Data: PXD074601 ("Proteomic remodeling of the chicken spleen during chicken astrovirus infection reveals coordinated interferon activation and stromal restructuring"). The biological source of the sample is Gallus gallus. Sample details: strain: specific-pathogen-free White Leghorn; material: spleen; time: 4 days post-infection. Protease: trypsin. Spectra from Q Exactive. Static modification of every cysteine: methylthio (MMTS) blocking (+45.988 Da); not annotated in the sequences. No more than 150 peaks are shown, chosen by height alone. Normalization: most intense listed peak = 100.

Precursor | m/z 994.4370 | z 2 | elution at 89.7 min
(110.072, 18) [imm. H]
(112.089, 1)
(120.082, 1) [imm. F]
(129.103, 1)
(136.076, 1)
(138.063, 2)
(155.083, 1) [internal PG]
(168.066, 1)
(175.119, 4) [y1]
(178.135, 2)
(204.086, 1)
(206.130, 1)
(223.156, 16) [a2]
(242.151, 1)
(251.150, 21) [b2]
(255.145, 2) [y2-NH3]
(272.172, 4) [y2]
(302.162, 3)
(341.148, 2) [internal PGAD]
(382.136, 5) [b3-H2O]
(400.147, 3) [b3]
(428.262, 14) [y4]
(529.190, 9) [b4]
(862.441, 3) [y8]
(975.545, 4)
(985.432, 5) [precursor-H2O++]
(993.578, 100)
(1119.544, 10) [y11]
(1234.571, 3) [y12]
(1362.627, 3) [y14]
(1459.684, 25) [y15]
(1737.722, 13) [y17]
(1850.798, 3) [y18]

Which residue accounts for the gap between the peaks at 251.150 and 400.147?
The gap comes to 148.997. The residue that fits is cysteine (C) with methylthio (MMTS) blocking, residue mass 148.997.

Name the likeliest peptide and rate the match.
HLCEPGADGAETFADGVPR - high, 99%